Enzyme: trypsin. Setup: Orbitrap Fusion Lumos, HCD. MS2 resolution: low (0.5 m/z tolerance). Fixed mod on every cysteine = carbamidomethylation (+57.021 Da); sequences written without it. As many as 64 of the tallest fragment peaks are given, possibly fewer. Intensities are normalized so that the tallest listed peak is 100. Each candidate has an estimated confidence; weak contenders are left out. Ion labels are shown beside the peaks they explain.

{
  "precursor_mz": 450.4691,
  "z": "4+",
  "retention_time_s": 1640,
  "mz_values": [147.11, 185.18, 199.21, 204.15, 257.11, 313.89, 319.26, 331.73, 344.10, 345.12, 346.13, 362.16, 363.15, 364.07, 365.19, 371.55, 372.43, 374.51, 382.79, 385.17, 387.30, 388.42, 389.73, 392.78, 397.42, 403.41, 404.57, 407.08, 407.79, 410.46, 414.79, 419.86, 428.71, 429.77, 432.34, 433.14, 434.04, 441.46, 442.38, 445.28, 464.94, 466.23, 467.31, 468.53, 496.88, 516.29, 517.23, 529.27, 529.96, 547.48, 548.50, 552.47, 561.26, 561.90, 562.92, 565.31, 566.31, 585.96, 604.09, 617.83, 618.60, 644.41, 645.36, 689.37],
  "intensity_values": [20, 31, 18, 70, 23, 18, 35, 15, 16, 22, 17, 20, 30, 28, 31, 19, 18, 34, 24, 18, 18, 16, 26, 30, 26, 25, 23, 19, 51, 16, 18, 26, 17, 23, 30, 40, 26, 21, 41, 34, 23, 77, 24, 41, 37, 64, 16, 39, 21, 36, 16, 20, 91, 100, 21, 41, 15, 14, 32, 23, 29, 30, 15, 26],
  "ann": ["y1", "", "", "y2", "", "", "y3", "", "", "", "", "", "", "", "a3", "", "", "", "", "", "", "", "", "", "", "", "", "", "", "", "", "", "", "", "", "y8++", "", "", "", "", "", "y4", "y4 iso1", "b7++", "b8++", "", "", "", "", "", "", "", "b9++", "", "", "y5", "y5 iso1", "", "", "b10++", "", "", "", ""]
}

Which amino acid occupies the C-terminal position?
K, lysine.

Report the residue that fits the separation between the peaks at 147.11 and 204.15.
The match is glycine (G): gap 57.04, residue mass 57.02.

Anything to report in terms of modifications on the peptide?
Yes. Modification entry: oxidation on M4.

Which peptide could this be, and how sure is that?
HVRM[Oxidation]EHEGEIVFDGK [very high, 99%]

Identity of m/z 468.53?
At m/z 468.53: b7++, corresponding to the first 7 residues (HVRMEHE), charge 2+.

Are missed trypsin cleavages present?
1, on the C-terminal side of R3.

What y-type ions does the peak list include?
y1, y2, y3, y4, y5 and y8.

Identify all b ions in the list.
b7, b8, b9 and b10.